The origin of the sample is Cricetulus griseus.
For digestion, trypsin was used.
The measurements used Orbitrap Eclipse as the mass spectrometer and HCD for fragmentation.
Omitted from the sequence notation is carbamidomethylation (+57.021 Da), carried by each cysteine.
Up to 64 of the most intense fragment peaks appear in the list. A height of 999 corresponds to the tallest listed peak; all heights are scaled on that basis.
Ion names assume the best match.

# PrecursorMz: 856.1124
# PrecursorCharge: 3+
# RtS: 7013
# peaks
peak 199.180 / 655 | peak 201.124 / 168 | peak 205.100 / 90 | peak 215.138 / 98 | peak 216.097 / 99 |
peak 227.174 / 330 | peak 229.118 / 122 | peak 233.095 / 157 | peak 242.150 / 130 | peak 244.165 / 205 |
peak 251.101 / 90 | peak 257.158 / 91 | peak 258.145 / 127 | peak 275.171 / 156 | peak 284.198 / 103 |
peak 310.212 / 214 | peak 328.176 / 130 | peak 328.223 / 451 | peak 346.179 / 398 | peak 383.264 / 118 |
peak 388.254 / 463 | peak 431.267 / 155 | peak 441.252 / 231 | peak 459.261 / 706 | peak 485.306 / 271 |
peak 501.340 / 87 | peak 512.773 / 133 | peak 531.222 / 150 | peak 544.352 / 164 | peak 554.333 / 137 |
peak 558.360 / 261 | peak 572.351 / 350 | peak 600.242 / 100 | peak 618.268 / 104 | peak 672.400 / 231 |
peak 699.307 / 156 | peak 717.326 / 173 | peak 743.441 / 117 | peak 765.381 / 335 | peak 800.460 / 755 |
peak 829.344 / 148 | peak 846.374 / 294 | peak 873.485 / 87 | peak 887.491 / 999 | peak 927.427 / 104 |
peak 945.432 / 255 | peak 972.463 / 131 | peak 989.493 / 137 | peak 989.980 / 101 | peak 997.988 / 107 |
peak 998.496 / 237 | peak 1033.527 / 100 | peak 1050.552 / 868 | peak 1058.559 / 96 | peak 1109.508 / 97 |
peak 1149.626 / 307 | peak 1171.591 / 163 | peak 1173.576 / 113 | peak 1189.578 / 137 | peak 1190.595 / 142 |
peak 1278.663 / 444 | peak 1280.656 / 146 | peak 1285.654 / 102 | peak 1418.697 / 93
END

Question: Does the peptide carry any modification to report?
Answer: No, none.

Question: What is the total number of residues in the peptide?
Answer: 24 amino acid residues.

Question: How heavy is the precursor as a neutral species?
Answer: The calculation (m/z − 1.00728) × 3 returns 2565.315 Da.

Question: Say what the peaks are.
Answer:
ion	m/z
y2 +QK	275.171
y3 +L	388.254
y4 +I	501.340
y5 +G	558.360
y6 +N	672.400
y7 +A	743.441
y8 +G	800.460
y9 +S	887.491
y10 +Y	1050.552
y11 +V	1149.626
y12 +E	1278.663
y19++	997.988
b2 +II	227.174
b3 +T	328.223
b4 +M	459.261
b5 +L	572.351
b11	1189.578
y2-H2O	257.158
y2-NH3	258.145
y10-NH3	1033.527
y19-NH3++	989.493
b3-H2O	310.212
b4-H2O	441.252
b5-H2O	554.333
b11-H2O	1171.591
a2	199.180
a4	431.267
a5	544.352
int. VE-CO	201.124
int. TM-CO	205.100
int. IT	215.138
int. SGA	216.097
int. VE	229.118
int. TM	233.095
int. LQ	242.150
int. YS	251.101
int. GIL	284.198
int. ITM	346.179
int. PTSMN	531.222
y19++ M+1	998.496

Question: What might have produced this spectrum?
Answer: IITMLPTSMNSVEVYSGANGILQK - 99%

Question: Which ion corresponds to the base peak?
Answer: m/z 887.491 is due to y9, that is, the last 9 residues (SGANGILQK), charge 1+.

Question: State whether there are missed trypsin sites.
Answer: Zero.

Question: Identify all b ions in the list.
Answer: b2, b3, b4, b5 and b11.